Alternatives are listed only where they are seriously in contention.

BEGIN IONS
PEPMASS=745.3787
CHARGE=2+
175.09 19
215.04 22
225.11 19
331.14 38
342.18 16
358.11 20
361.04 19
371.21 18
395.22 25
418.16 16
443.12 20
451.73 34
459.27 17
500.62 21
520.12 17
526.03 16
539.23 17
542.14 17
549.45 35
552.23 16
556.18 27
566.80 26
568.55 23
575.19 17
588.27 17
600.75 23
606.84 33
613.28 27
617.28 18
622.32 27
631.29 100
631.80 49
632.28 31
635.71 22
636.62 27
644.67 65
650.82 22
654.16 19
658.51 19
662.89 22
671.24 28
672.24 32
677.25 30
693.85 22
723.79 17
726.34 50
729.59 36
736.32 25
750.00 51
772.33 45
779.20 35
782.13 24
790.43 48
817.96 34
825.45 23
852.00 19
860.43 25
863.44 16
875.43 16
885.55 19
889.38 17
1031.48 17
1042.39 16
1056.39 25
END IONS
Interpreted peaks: 175.09 = y1; 331.14 = y2; 395.22 = y6^2; 451.73 = y7^2; 1031.48 = y8; 566.80 = y9^2; 631.29 = y10^2; 358.11 = b3; 459.27 = b4; 588.27 = b5; 736.32 = prec-18^2
Assignment: IDETELTEVERR
Match confidence: 99%
Formula: C61H104N18O25; Calculated mass: 1488.7420 Da; Precursor error: +0.6 ppm; Matched intensity: 20%; Backbone bonds with an ion: 7 of 11; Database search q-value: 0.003; Protein's organism: Trichodesmium erythraeum

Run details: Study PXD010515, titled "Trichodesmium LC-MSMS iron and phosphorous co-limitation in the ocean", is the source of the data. The biological source of the sample is Trichodesmium erythraeum IMS101. Proteolysis was carried out with trypsin. Data acquired on Orbitrap Fusion. Expect fragment mass errors of up to 0.5 m/z.